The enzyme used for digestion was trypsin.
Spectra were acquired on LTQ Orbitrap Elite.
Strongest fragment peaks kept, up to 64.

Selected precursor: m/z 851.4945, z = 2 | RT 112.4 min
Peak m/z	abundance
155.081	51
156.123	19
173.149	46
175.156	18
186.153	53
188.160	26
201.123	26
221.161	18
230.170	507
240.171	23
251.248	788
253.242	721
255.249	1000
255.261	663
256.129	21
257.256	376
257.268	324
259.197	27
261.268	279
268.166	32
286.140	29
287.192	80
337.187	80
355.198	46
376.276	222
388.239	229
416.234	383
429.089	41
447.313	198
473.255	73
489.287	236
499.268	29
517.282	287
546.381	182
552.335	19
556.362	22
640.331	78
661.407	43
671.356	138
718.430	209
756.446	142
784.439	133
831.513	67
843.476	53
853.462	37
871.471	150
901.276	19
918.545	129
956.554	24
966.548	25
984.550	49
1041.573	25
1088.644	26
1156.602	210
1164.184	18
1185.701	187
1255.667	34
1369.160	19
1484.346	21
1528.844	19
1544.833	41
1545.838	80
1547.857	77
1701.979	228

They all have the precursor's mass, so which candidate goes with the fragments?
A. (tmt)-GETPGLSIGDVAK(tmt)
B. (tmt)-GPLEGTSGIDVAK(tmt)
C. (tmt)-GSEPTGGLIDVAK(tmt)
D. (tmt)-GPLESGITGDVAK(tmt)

Choose A, (tmt)-GETPGLSIGDVAK(tmt). Match counts for b and y ions: 19 for A, 12 for B, 8 for C and 10 for D.

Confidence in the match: near certain
Fragment annotation:
230.170: cleaved tag
256.129: internal TPG
259.197: a1+
268.166: internal PGL
286.140: internal IGD
287.192: b1+
355.198: internal PGLS
376.276: y1+
388.239: a2+
416.234: b2+
447.313: y2+
489.287: a3+
499.268: b3-H2O+
517.282: b3+
546.381: y3+
661.407: y4+
671.356: b5+
718.430: y5+
756.446: a6+
784.439: b6+
831.513: y6+
843.476: a7+
853.462: b7-H2O+
871.471: b7+
918.545: y7+
956.554: a8+
966.548: b8-H2O+
984.550: b8+
1041.573: b9+
1088.644: y9+
1156.602: b10+
1185.701: y10+
1255.667: b11+
1701.979: prec+